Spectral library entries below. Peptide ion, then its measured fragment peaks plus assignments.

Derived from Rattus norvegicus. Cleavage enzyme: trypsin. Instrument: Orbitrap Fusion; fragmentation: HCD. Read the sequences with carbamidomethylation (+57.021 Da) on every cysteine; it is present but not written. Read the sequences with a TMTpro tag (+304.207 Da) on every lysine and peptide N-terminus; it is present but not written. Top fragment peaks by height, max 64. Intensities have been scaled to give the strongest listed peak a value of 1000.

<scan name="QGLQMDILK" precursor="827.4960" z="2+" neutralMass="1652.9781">
<mz_values>173.150 173.499 175.119 230.170 232.177 233.180 242.150 248.194 299.171 305.214 322.241 362.236 375.133 388.288 404.283 405.278 433.273 450.317 451.320 475.320 476.323 488.218 490.295 545.239 564.404 575.384 603.379 620.405 658.323 658.368 677.488 703.442 731.437 763.468 771.406 792.515 818.490 818.985 822.386 862.478 923.555 935.470 960.478 977.505 1034.589 1049.556 1051.614 1062.593 1066.600 1090.589 1164.698 1203.673 1221.719 1269.704 1343.747 1349.780 1424.822 1480.849 1481.845 1492.848 1493.849 1495.857 1496.860 1498.867</mz_values>
<intensity_values>99 88 39 698 61 90 39 77 41 399 62 36 44 128 49 190 757 33 1000 32 64 41 424 38 519 249 498 48 35 34 517 68 499 34 33 210 46 122 64 206 256 36 52 948 51 36 131 79 54 389 38 253 207 41 37 91 87 58 117 73 135 98 141 730</intensity_values>
<assignment>"" "" "" "" "" "" "internal LQ" "" "internal GLQ" "whole tag" "" "" "internal QMD" "" "" "a1+" "b1+" "" "y1+" "" "" "internal LQMD" "b2+" "" "y2+" "a3+" "b3+" "" "" "" "y3+" "a4+" "b4+" "" "" "y4+" "parent-H2O++" "parent-NH3++" "" "b5+" "y5+" "" "b6-NH3+" "b6+" "y6-NH3+" "" "y6+" "a7+" "" "b7+" "y7+" "b8+" "y8+" "" "" "" "" "" "" "" "" "" "" ""</assignment>
</scan>
ID confidence: 0.99

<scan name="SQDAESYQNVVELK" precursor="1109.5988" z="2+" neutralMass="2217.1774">
<mz_values>136.076 173.150 173.501 179.170 230.170 232.177 233.181 305.215 342.178 371.230 388.288 392.247 406.263 433.274 434.257 451.320 452.719 471.748 520.306 548.371 558.498 564.404 565.298 585.302 598.227 635.332 675.437 679.375 693.447 706.369 707.372 711.951 713.843 778.444 792.420 792.515 806.440 807.417 835.412 837.523 891.580 904.432 905.509 922.444 1005.627 1057.514 1067.496 1085.506 1100.590 1101.086 1133.686 1135.973 1213.564 1296.748 1327.607 1332.304 1383.783 1426.675 1469.590 1525.746 1583.854 1654.792 1800.306 1934.181</mz_values>
<intensity_values>121 43 291 52 407 106 117 356 51 43 148 276 103 46 253 1000 46 44 127 46 47 545 211 42 42 717 128 62 514 240 623 43 91 80 44 389 411 95 501 43 88 169 165 336 110 44 103 161 71 140 96 42 223 91 370 54 54 171 43 51 57 60 52 49</intensity_values>
<assignment>"imm Y" "" "" "" "" "" "" "whole tag" "internal QNV" "" "" "b1+" "" "" "" "y1+" "" "" "b2+" "" "" "y2+" "" "" "" "b3+" "y3-H2O+" "" "y3+" "b4+" "" "" "" "" "" "y4+" "" "a5+" "b5+" "" "y5+" "b6-H2O+" "" "b6+" "y6+" "a7+" "b7-H2O+" "b7+" "parent-H2O++" "parent-NH3++" "y7+" "" "b8+" "y8+" "b9+" "" "y9+" "b10+" "" "b11+" "y11+" "b12+" "" ""</assignment>
</scan>
ID confidence: 0.99

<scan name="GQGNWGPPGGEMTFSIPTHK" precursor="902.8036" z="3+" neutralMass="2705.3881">
<mz_values>120.081 136.076 156.077 159.092 173.499 175.119 221.129 230.170 233.180 252.134 294.693 305.214 309.156 318.145 323.225 328.196 341.146 345.217 348.257 362.236 388.288 393.743 404.283 410.203 418.298 420.242 438.198 440.214 444.220 451.320 452.734 462.299 490.294 495.220 523.229 547.316 548.371 569.239 588.379 633.363 652.276 661.358 663.316 671.829 689.426 699.411 745.404 763.415 768.467 775.401 785.475 786.479 819.442 830.390 847.437 870.484 886.375 887.431 892.467 899.561 900.566 904.459 910.482 986.594</mz_values>
<intensity_values>232 135 70 85 567 68 50 205 72 65 576 180 89 55 55 204 79 112 117 117 163 352 109 59 95 62 269 54 63 777 77 65 170 63 127 53 48 72 396 102 119 434 47 49 116 58 114 176 49 63 59 1000 146 98 305 49 76 113 84 49 52 784 87 86</intensity_values>
<assignment>"imm F" "" "" "imm W" "" "" "" "" "" "internal GPP" "y2++" "whole tag" "internal GPPG" "" "" "" "internal PGGE" "y3++" "" "b1+" "" "y4++" "" "" "" "" "internal PPGGE" "" "" "y1+" "" "a2+" "b2+" "" "" "b3+" "" "internal PPGGEM" "y2+" "a4+" "" "b4+" "" "" "y3+" "" "" "" "y4-H2O+" "" "" "y4+" "a5+" "" "b5+" "" "" "b6-NH3+" "" "y5+" "y5+ 13C" "b6+" "" "y6+"</assignment>
</scan>
ID confidence: 0.99